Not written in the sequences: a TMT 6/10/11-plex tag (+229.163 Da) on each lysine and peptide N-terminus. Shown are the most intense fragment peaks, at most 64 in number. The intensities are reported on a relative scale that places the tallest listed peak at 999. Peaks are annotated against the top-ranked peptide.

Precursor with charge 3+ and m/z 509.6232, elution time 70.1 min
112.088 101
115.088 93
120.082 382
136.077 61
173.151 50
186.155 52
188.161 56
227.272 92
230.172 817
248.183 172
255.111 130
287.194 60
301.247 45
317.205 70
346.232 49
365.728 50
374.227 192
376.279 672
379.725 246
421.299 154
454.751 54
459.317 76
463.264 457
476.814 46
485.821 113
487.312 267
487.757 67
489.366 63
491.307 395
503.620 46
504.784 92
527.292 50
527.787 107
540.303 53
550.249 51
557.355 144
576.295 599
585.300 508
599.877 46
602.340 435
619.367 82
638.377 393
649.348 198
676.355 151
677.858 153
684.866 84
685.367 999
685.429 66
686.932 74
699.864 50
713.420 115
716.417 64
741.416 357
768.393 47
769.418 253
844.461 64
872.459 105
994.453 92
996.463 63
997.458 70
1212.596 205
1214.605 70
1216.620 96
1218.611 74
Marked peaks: 112.088 -> immonium R-NH3 | 120.082 -> immonium F | 230.172 -> whole tag | 287.194 -> b1 | 346.232 -> a2 | 374.227 -> b2 | 376.279 -> y1 | 379.725 -> b5 2+ | 454.751 -> y5-NH3 2+ | 459.317 -> a3 | 463.264 -> y5 2+ | 487.312 -> b3 | 491.307 -> y2 | 503.620 -> precursor-H2O 3+ | 550.249 -> int(DRMF) | 576.295 -> b8 2+ | 602.340 -> b4 | 638.377 -> y3 | 741.416 -> b5-NH3 | 769.418 -> y4 | 872.459 -> b6-NH3
Interpretation: GSIDRMFDK
Posterior probability: 99%
Mods: only the fixed ones
Calculated mass: 1525.8328 Da
Bonds covered: 8 of 8
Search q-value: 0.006
Residues whose order the peaks leave open: none

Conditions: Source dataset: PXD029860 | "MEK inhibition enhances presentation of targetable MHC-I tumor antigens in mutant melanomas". The sample is from Homo sapiens. MHC-I peptide immunoprecipitation from melanoma cell lines treated with MEK inhibitors (binimetinib or trametinib), multiplexed quantitative LC-MS/MS on Orbitrap Q Exactive HF-X or Orbitrap Exploris 480. Conditions of this sample: strain: SK-MEL-28; material: melanoma cells. Cleavage enzyme: trypsin. Spectra were recorded on Orbitrap Exploris 480 using HCD fragmentation.